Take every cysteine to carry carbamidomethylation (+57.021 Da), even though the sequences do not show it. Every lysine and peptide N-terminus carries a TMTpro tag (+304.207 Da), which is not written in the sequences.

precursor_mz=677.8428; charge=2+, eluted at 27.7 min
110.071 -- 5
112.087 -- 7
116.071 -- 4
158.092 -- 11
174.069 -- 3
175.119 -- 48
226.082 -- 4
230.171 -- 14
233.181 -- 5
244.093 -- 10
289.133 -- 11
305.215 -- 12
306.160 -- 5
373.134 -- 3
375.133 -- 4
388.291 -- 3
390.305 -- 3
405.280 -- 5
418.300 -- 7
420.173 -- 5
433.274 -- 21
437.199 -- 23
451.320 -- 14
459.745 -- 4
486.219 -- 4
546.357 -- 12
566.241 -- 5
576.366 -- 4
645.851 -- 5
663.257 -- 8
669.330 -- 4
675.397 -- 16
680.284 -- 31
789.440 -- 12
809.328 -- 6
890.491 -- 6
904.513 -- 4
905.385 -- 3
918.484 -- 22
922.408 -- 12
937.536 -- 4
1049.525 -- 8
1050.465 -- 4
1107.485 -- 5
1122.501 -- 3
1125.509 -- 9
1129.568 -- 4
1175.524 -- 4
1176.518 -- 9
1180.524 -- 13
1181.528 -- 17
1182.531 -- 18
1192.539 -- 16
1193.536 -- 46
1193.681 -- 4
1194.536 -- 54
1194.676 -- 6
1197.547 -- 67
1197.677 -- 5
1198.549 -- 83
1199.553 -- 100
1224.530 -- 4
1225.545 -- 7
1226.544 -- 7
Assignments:
- 175.119: y1 +R
- 306.160: y2 +M
- 437.199: y3 +M
- 566.241: y4 +E
- 680.284: y5 +N
- 809.328: y6 +E
- 922.408: y7 +L
- 433.274: b1 +Q
- 546.357: b2 +L
- 675.397: b3 +E
- 789.440: b4 +N
- 918.484: b5 +E
- 1049.525: b6 +M
- 158.092: y1-NH3
- 289.133: y2-NH3
- 420.173: y3-NH3
- 663.257: y5-NH3
- 905.385: y7-NH3
- 405.280: a1
- 890.491: a5
- 669.330: p-NH3++
- 373.134: int. ENE
- 375.133: int. NEM
- 486.219: int. LENE
- 112.087: R-NH3 immonium
- 305.215: intact tag
Peptide matches: {"QLENEMMR": "secure"}
Modified residues: only the fixed ones | Molecular formula: C49[13C]7H96N14[15N]2O18S2 | Calculated monoisotopic mass: 1353.6705 Da | Share of listed intensity explained: 34% | Protein match: Serine/threonine-protein kinase LATS1 (LATS1, O95835) | Protein's organism: Homo sapiens | Measured neutral mass: 1353.671 Da | Order not fixed by the main ion series: none

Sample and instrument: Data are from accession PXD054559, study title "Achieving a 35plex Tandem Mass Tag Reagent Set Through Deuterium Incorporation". Material from Homo sapiens was analysed. Recorded for this sample: material: cells. Protease: trypsin. The experiment used HCD for fragmentation.